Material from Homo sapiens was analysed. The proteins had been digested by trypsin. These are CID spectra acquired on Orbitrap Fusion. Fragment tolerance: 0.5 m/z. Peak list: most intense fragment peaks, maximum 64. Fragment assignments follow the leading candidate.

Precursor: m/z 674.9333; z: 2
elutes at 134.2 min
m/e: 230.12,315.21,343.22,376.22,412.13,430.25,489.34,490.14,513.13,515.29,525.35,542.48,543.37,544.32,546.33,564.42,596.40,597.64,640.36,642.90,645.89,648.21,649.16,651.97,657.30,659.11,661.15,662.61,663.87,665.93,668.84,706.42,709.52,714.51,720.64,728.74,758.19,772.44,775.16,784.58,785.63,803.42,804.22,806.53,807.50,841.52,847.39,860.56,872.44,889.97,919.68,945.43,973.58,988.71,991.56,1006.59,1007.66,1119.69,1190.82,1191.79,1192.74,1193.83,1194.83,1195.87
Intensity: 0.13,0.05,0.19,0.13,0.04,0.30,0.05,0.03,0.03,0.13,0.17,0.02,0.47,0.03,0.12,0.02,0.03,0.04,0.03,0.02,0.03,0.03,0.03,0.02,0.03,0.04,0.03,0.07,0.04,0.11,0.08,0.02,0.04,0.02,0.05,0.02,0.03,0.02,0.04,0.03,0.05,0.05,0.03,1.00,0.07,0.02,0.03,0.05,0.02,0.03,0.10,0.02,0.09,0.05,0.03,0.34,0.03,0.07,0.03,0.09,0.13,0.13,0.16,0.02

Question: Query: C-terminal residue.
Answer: Lysine, i.e. K.

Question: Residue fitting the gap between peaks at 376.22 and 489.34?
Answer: The gap amounts to 113.12; the matching residue is leucine or isoleucine (L/I) at residue mass 113.08.

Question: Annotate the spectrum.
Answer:
- 315.21: a1
- 343.22: b1
- 376.22: y1
- 430.25: b2
- 489.34: y2
- 515.29: a3
- 525.35: b3-18
- 543.37: b3
- 544.32: b3 M+1
- 546.33: y3
- 640.36: b4
- 665.93: precursor-18(2+)
- 709.52: y4
- 803.42: b5
- 804.22: b5 M+1
- 806.53: y5
- 807.50: y5 M+1
- 860.56: b6
- 919.68: y6
- 973.58: b7
- 1006.59: y7
- 1007.66: y7 M+1

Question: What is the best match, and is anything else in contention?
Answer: (tmt)-LSLPYGLK(tmt) [99%]

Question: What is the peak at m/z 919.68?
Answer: Peak m/z 919.68 -> y6: the last 6 residues (LPYGLK), charge 1+.